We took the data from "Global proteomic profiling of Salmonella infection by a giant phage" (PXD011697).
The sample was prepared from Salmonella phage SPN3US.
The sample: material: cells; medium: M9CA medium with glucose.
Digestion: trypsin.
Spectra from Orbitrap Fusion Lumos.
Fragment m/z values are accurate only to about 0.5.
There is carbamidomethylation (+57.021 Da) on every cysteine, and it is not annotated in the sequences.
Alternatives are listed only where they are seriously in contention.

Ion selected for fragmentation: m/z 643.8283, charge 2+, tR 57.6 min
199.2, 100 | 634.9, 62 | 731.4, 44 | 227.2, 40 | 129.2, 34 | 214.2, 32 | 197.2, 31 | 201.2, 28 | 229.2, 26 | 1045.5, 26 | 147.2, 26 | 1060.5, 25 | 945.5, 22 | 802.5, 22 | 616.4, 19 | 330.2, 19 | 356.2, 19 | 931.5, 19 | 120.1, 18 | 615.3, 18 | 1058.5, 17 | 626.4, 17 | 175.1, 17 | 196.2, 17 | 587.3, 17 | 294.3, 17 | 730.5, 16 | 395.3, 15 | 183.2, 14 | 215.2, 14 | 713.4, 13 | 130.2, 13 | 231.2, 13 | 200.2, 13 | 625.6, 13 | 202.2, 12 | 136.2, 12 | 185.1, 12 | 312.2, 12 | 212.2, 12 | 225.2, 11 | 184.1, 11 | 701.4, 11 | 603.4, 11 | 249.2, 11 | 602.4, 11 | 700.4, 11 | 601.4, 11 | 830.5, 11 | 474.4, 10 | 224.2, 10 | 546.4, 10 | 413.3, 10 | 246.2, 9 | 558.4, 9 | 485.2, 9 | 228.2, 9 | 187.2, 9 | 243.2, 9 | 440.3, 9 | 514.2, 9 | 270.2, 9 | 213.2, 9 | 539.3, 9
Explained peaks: y1 +K = 147.2; y2 +V = 246.2; y4 +VE = 474.4; y5 +E = 603.4; y7 +GA = 731.4; y8 +A = 802.5; y9 +E = 931.5; y10 +E = 1060.5; y11(2+) +L = 587.3; b2 +(+26)-SL = 227.2; b3 +E = 356.2; b4 +E = 485.2; y1-18 = 129.2; y2-17 = 229.2; y7-18 = 713.4; a2 = 199.2; precursor-18(2+) = 634.9
Leading candidate: (+26)-SLEEAGAEVEVK
Probability correct: 0.80
Alternatives: n/a
Observed mass: 1285.642 Da